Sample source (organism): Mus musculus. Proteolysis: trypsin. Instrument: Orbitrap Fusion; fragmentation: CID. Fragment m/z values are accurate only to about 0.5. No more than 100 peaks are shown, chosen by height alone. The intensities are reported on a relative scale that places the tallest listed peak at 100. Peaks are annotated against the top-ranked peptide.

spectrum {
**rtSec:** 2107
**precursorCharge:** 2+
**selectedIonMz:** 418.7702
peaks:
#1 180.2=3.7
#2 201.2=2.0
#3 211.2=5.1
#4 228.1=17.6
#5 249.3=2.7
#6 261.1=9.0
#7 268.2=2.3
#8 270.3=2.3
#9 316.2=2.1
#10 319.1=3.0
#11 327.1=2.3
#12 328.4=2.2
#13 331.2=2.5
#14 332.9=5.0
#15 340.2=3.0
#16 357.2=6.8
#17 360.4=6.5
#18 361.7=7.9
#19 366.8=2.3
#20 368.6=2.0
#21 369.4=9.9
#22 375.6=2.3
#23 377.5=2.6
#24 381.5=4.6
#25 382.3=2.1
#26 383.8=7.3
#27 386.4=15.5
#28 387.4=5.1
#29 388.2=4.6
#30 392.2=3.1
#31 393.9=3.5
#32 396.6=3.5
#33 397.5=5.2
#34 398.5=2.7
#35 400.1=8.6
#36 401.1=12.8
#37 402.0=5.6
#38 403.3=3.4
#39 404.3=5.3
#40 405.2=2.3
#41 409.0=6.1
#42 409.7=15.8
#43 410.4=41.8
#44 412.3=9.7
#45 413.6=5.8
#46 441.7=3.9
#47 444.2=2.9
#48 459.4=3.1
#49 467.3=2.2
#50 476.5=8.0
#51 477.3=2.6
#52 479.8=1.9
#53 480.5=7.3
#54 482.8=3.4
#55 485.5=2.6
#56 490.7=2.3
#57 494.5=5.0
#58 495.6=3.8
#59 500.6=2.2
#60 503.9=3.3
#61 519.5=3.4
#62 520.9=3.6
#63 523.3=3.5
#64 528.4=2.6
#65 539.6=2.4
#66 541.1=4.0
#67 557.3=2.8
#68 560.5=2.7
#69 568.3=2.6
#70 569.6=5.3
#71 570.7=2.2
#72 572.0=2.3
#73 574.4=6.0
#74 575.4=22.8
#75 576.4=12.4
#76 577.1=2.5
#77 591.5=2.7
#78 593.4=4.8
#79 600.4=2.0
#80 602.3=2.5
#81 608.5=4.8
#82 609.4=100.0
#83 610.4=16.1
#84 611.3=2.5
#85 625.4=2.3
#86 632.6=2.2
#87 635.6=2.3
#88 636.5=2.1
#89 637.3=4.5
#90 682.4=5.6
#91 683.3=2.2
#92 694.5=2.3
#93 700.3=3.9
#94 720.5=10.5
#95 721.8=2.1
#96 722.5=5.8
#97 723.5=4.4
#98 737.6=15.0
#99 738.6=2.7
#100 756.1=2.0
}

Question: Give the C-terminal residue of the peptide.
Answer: K, that is, lysine.

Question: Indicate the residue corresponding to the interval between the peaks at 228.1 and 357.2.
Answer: Difference 129.1, in line with glutamate (E) (residue mass 129.0).

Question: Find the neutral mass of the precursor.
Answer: The calculation (m/z − 1.00728) × 2 returns 835.526 Da.

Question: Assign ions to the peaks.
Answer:
268.2	y(2) +LK(+8)
609.4	y(5) +EVL
737.6	y(6) +Q
369.4	y(6)++
228.1	b(2) +VQ
357.2	b(3) +E
682.4	b(6) +VLL
720.5	y(6)-NH3
340.2	b(3)-NH3
409.7	prec-H2O++
610.4	y(5) 13C
683.3	b(6) 13C
738.6	y(6) 13C

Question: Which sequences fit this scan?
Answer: VQEVLLK(+8) [99%]

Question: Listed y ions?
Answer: y2, y5 and y6.